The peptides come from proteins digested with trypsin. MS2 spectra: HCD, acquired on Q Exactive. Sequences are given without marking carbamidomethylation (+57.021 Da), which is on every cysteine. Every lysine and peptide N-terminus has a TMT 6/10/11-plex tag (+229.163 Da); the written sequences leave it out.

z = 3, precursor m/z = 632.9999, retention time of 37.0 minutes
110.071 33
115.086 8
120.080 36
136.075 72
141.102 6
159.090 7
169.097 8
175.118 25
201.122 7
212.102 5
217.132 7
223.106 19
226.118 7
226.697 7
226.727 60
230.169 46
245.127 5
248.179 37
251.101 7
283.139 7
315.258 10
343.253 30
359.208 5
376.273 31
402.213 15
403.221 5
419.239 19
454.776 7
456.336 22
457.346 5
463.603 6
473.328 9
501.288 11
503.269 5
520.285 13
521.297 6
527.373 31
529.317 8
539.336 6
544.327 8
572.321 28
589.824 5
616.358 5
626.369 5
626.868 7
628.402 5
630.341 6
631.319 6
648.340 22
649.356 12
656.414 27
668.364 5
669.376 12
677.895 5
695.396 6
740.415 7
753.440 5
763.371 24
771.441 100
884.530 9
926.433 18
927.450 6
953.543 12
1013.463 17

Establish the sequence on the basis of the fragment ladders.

The precursor appears at m/z 632.9999 with charge 3+; its neutral mass is 1895.978 Da.

y series | from C-terminus | start H2O + H+ (19.018):
y1 175.118: +156.100 = R
y3 419.239: +244.121 = maybe F + P, or L/I + M; order not shown
y4 520.285: +101.046 = T
y5 648.340: +128.055 = Q
y6 763.371: +115.031 = D
y7 926.433: +163.062 = Y
y8 1013.463: +87.030 = S
Whole peptide (MH+) minus the last y ion: 883.52 = a gap that this step does not resolve

b series, reading in from the N-terminus, initial value a proton (1.007):
b1 343.253: +342.246 = L/I with the terminal +229.16
b2 456.336: +113.083 = L/I
b3 527.373: +71.037 = A
b4 656.414: +129.041 = E
b5 771.441: +115.027 = D
b6 884.530: +113.089 = L/I

Reading, N- to C-terminus: LLAEDLSYDQT(244.121 Da)R (unresolved stretches are given as masses). Each L may be isoleucine.

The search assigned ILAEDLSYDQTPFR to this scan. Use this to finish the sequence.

The gap of 244.121 is PF, calculated 244.121.
The whole peptide comes to 1895.983 Da, against 1895.978 measured.

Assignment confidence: 99%
Interpreted peaks: y1 175.12, y3 419.24, y4 520.29, y5 648.34, y6 763.37, y7 926.43, y8 1013.46, b1 343.25, b2 456.34, b3 527.37, b4 656.41, b5 771.44, b6 884.53, y3-17 402.21, y5-17 631.32, b7-18 953.54, a1 315.26, int(LS) 201.12, int(PF-28) 217.13, int(SY-28) 223.11, int(PF) 245.13, int(SY) 251.10, Imm-F 120.08, Imm-Y 136.08, tag ion 230.17, y3-17 iso1 403.22, b2 iso1 457.35, y4 iso1 521.30, y7 iso1 927.45